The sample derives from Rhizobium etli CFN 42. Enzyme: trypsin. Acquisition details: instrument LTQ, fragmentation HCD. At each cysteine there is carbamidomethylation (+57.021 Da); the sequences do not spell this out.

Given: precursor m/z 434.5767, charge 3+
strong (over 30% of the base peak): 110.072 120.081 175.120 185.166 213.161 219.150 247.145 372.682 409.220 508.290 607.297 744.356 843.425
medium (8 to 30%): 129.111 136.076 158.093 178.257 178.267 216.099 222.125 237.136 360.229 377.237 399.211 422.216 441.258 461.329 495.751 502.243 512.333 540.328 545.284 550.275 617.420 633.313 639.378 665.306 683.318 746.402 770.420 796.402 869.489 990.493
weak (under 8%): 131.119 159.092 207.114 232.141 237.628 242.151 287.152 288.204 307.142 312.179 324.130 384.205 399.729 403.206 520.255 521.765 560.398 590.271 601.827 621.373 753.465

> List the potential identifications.
VLVFVHGFNNR 99%

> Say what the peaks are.
175.12 -> y1; 403.21 -> y3; 550.28 -> y4; 607.30 -> y5; 744.36 -> y6; 372.68 -> y6^2; 843.43 -> y7; 422.22 -> y7^2; 990.49 -> y8; 495.75 -> y8^2; 545.28 -> y9^2; 601.83 -> y10^2; 213.16 -> b2; 158.09 -> y1-NH3; 590.27 -> y5-NH3; 441.26 -> b8-H2O^2; 185.17 -> a2; 219.15 -> int VF-CO; 237.14 -> int VH; 247.15 -> int VF; 360.23 -> int LVF; 384.21 -> int FVH; 110.07 -> H immonium; 120.08 -> F immonium

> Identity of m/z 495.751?
Ion: y8^2. m/z: 495.751. Corresponds to the last 8 residues (FVHGFNNR), charge 2+.

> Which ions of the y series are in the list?
y1, y3, y4, y5, y6, y7, y8, y9 and y10.